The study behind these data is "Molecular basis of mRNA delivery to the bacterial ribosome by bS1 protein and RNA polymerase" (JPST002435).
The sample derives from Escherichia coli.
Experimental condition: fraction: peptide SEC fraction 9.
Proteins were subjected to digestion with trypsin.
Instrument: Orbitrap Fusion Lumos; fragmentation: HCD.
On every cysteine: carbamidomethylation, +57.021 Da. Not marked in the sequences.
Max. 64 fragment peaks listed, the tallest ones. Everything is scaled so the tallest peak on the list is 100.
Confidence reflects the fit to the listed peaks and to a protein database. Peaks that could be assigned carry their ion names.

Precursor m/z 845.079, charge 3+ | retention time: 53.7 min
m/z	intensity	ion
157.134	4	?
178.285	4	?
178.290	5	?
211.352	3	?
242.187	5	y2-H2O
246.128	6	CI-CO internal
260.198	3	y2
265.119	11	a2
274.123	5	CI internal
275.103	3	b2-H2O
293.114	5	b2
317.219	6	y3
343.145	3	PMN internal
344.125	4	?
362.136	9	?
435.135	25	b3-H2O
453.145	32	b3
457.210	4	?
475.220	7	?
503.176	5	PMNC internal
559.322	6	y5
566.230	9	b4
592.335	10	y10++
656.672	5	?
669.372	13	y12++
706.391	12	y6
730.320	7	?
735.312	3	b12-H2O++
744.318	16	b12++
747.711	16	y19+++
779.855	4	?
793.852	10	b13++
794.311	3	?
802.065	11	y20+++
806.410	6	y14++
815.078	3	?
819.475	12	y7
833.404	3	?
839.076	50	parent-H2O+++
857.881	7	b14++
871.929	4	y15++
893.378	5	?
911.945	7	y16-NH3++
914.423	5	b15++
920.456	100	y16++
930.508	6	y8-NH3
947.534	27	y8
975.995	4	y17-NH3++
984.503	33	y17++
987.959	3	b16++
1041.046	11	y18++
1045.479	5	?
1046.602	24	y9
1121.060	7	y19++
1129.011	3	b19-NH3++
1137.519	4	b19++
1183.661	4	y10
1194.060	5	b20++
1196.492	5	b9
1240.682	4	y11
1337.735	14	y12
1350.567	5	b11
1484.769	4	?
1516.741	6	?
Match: EYCIKPMNCPGHVQIFNQGLK
Probability correct: 0.99
Also possible: none found
PTMs: only the fixed ones; Formula: C111H173N31O31S3; Calculated monoisotopic mass: 2532.2076 Da; Explained intensity: 87%; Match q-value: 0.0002; Protein: Threonine--tRNA ligase (thrS, Q8XE27); Observed mass: 2532.215 Da